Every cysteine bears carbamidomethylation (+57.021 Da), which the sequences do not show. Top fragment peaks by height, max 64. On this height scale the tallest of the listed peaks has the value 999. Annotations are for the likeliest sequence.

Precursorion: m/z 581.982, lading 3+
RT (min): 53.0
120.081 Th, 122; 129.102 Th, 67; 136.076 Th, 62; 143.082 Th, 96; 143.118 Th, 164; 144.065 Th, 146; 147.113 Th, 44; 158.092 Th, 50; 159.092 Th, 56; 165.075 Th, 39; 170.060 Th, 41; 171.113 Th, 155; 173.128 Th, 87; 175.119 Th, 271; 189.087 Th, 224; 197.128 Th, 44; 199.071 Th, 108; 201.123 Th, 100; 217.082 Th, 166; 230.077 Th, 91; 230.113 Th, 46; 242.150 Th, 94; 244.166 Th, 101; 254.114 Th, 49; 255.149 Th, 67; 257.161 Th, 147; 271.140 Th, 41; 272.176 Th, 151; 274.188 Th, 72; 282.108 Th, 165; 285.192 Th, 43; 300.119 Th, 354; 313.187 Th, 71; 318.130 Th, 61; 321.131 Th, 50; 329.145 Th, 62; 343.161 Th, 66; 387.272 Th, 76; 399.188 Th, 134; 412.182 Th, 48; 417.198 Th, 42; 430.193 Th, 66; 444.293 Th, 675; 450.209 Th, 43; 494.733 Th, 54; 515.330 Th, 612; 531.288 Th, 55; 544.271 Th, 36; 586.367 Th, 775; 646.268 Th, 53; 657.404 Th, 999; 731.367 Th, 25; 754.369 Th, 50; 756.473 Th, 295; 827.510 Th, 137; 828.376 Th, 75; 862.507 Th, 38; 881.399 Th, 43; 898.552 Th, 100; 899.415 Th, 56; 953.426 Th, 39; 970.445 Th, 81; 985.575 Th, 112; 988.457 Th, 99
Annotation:
175.119,y1
274.188,y2
387.272,y3
444.293,y4
515.330,y5
586.367,y6
657.404,y7
756.473,y8
827.510,y9
898.552,y10
985.575,y11
217.082,b2
318.130,b3
417.198,b4
646.268,b6
988.457,b10
158.092,y1-NH3
257.161,y2-NH3
199.071,b2-H2O
300.119,b3-H2O
399.188,b4-H2O
828.376,b8-H2O
899.415,b9-H2O
970.445,b10-H2O
189.087,a2
143.082,AA internal
143.118,AV-CO internal
171.113,AV internal
173.128,TV-CO internal
201.123,TV internal
230.077,ND internal
230.113,SAA internal
242.150,AAV internal
271.140,AAAG internal
313.187,AAVA internal
329.145,VND internal
343.161,NDL internal
430.193,TVND internal
Possible identities: {"DTTVNDLSAAVAAAGIVR": "99%"}
Mods: none; Monoisotopic mass: 1742.9163 Da; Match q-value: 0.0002; Order not shown by the fragments: D1-T2, N5-D6

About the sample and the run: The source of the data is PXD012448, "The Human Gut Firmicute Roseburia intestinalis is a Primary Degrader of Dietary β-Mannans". The origin of the sample is Roseburia intestinalis L1-82. The sample: strain: L1-82; genome: PRJNA30005; medium: YCFA with 0.5% acetylated galactoglucomannan; time: mid-exponential phase. Digestion protease: trypsin. The instrument was Q Exactive, and the fragmentation method was HCD.